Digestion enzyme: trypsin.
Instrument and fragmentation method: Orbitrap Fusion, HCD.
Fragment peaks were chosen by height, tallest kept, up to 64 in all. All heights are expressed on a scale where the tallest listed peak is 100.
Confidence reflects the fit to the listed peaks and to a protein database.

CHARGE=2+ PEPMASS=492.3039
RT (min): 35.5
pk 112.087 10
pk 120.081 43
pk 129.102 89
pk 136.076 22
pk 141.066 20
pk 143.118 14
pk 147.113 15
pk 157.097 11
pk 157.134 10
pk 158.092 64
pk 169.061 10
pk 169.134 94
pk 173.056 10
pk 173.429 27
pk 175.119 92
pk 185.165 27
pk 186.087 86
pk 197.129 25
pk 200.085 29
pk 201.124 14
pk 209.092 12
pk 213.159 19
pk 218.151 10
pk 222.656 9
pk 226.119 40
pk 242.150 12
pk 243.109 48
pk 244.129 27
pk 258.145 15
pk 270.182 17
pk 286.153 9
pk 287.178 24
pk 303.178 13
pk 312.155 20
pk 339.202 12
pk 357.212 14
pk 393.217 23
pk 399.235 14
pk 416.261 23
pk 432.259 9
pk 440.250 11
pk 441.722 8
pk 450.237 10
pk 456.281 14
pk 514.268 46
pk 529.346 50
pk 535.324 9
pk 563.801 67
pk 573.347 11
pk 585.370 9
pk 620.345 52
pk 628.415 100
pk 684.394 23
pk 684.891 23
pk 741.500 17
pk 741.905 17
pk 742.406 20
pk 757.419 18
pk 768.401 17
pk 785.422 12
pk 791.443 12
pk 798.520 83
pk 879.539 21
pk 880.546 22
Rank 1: NAGIVLLQR, very high, 99%
Modified residues: none
Calculated monoisotopic mass: 982.5924 Da
Matched intensity: 37%
Cleavages seen: 7 of 8
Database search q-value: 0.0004
Protein's organism: Beta vulgaris
Residues the ladder does not order: N1-A2
What each peak is: y1 at 175.119, y2 at 303.178, y3 at 416.261, y4 at 529.346, y5 at 628.415, y6 at 741.500, y7 at 798.520, b2 at 186.087, b3 at 243.109, y2-NH3 at 286.153, y3-NH3 at 399.235, b2-NH3 at 169.061, a2 at 158.092, AGI internal at 242.150, GIV internal at 270.182, imm(R-NH3) at 112.087